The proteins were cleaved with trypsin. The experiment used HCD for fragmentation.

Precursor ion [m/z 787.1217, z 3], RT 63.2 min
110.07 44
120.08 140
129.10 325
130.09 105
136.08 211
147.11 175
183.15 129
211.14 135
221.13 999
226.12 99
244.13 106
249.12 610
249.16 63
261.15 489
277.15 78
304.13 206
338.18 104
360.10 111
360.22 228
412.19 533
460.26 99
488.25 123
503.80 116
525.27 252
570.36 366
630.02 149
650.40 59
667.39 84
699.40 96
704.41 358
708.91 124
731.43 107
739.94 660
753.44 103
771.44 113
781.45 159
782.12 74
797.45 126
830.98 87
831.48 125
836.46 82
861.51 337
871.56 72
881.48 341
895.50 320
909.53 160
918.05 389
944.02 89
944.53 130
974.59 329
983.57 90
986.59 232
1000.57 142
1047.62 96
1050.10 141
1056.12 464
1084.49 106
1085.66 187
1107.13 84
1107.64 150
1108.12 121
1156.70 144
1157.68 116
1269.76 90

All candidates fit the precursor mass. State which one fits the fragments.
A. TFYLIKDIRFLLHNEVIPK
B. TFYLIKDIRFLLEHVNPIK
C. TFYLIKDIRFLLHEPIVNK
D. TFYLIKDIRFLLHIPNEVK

Candidate C. Compare the matched b and y ions: 15 for A, 15 for B, 22 for C and 15 for D.

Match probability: 99%
Peaks accounted for: 147.11 [y(1)] | 261.15 [y(2)] | 360.22 [y(3)] | 570.36 [y(5)] | 699.40 [y(6)] | 836.46 [y(7)] | 739.94 [y(12)^2] | 797.45 [y(13)^2] | 861.51 [y(14)^2] | 918.05 [y(15)^2] | 974.59 [y(16)^2] | 1056.12 [y(17)^2] | 704.41 [y(17)^3] | 249.12 [b(2)] | 412.19 [b(3)] | 525.27 [b(4)] | 881.48 [b(7)] | 830.98 [b(13)^2] | 895.50 [b(14)^2] | 944.02 [b(15)^2] | 1000.57 [b(16)^2] | 1050.10 [b(17)^2] | 1107.13 [b(18)^2] | 129.10 [y(1)-18] | 130.09 [y(1)-17] | 244.13 [y(2)-17] | 731.43 [y(12)-17^2] | 909.53 [y(15)-17^2] | 1047.62 [y(17)-17^2] | 753.44 [b(12)-18^2] | 221.13 [a(2)] | 781.45 [precursor-17^3] | 183.15 [internal PI-28] | 211.14 [internal PI] | 249.16 [internal YL-28] | 277.15 [internal YL] | 110.07 [Imm-H] | 120.08 [Imm-F] | 136.08 [Imm-Y] | 831.48 [b(13)^2 13C] | 944.53 [b(15)^2 13C]